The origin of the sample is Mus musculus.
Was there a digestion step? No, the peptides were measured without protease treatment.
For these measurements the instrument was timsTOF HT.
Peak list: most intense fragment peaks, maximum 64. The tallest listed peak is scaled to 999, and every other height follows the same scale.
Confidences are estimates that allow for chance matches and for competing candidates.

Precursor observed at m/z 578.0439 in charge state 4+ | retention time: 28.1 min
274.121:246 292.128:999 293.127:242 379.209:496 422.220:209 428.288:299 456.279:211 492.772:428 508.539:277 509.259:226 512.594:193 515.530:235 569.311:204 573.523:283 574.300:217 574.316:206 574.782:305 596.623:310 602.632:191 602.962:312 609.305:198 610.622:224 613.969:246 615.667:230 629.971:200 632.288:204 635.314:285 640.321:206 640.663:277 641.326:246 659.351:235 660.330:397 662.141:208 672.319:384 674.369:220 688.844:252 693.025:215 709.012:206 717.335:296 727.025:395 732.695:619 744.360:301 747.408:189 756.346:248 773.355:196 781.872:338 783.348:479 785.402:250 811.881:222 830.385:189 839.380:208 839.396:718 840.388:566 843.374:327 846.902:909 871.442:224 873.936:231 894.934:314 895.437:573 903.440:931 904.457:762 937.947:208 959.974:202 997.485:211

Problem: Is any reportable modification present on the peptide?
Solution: None to report.

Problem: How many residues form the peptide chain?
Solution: Number of residues: 19.

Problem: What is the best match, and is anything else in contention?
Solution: IAGRHSYAKYNDWDKIVSW, probability 0.99

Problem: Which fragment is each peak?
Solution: [(292.128, "y2+"), (747.408, "y6+"), (709.012, "y17+++"), (732.695, "y18+++"), (785.402, "b7+"), (492.772, "b9++"), (574.300, "b10++"), (688.844, "b12++"), (781.872, "b13++"), (839.396, "b14++"), (903.440, "b15++"), (602.632, "b15+++"), (959.974, "b16++"), (640.321, "b16+++"), (274.121, "y2-H2O+"), (773.355, "b13-NH3++"), (830.385, "b14-H2O++"), (894.934, "b15-NH3++"), (428.288, "internal-KIVS"), (456.279, "internal-DKIV"), (602.962, "b15+++ 13C"), (895.437, "b15-NH3++ 13C")]